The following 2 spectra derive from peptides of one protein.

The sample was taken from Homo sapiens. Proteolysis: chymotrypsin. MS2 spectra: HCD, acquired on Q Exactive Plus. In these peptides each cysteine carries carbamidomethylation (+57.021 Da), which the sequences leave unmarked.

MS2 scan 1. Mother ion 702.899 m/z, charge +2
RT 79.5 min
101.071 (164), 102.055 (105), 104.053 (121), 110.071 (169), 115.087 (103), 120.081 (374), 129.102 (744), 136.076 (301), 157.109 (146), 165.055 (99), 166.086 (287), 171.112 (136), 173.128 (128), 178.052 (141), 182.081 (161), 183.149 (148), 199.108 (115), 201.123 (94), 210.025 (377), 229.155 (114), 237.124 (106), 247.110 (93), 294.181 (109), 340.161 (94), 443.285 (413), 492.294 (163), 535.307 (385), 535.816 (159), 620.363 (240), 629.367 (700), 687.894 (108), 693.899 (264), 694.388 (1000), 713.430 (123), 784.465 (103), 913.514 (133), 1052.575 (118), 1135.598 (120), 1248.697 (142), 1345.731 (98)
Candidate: RISAVSVAERVAF (99%)
Peak annotations:
101.071 (164) "unassigned", 102.055 (105) "imm. E", 104.053 (121) "unassigned", 110.071 (169) "unassigned", 115.087 (103) "unassigned", 120.081 (374) "imm. F", 129.102 (744) "unassigned", 136.076 (301) "unassigned", 157.109 (146) "unassigned", 165.055 (99) "unassigned", 166.086 (287) "y1", 171.112 (136) "int AV", 173.128 (128) "int IS-CO", 178.052 (141) "unassigned", 182.081 (161) "unassigned", 183.149 (148) "unassigned", 199.108 (115) "unassigned", 201.123 (94) "int IS", 210.025 (377) "unassigned", 229.155 (114) "unassigned", 237.124 (106) "y2", 247.110 (93) "unassigned", 294.181 (109) "unassigned", 340.161 (94) "unassigned", 443.285 (413) "unassigned", 492.294 (163) "y4", 535.307 (385) "b10++", 535.816 (159) "unassigned", 620.363 (240) "b12++", 629.367 (700) "unassigned", 687.894 (108) "unassigned", 693.899 (264) "precursor-H2O++", 694.388 (1000) "precursor-NH3++", 713.430 (123) "b7", 784.465 (103) "b8", 913.514 (133) "b9", 1052.575 (118) "b10-NH3", 1135.598 (120) "y11", 1248.697 (142) "y12", 1345.731 (98) "unassigned"

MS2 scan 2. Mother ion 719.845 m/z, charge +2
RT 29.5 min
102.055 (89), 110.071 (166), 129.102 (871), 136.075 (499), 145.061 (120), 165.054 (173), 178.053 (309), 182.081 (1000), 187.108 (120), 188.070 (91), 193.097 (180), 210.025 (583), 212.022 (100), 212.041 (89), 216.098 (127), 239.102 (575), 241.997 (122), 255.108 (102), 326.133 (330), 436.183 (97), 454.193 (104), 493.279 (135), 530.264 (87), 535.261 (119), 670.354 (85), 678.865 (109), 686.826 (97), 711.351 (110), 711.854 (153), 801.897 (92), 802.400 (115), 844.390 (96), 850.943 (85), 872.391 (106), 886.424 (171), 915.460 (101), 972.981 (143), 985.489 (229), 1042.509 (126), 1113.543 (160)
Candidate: LKAENNSEVGASGY (98%)
Peak annotations:
102.055 (89) "imm. E", 110.071 (166) "unassigned", 129.102 (871) "unassigned", 136.075 (499) "imm. Y", 145.061 (120) "int SG", 165.054 (173) "unassigned", 178.053 (309) "unassigned", 182.081 (1000) "y1", 187.108 (120) "unassigned", 188.070 (91) "unassigned", 193.097 (180) "unassigned", 210.025 (583) "unassigned", 212.022 (100) "unassigned", 212.041 (89) "unassigned", 216.098 (127) "int GAS", 239.102 (575) "y2", 241.997 (122) "unassigned", 255.108 (102) "unassigned", 326.133 (330) "y3", 436.183 (97) "y5-H2O", 454.193 (104) "y5", 493.279 (135) "unassigned", 530.264 (87) "unassigned", 535.261 (119) "unassigned", 670.354 (85) "b6", 678.865 (109) "unassigned", 686.826 (97) "unassigned", 711.351 (110) "unassigned", 711.854 (153) "unassigned", 801.897 (92) "unassigned", 802.400 (115) "unassigned", 844.390 (96) "unassigned", 850.943 (85) "unassigned", 872.391 (106) "unassigned", 886.424 (171) "b8", 915.460 (101) "unassigned", 972.981 (143) "unassigned", 985.489 (229) "b9", 1042.509 (126) "b10", 1113.543 (160) "b11"

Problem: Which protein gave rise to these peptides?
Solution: ATP-dependent RNA helicase A (DHX9, Q08211).

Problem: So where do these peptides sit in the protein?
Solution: LKAENNSEVGASGY (119-132), RISAVSVAERVAF (447-459).

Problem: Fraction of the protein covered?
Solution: Sequence coverage: 27/1270 residues, 2%.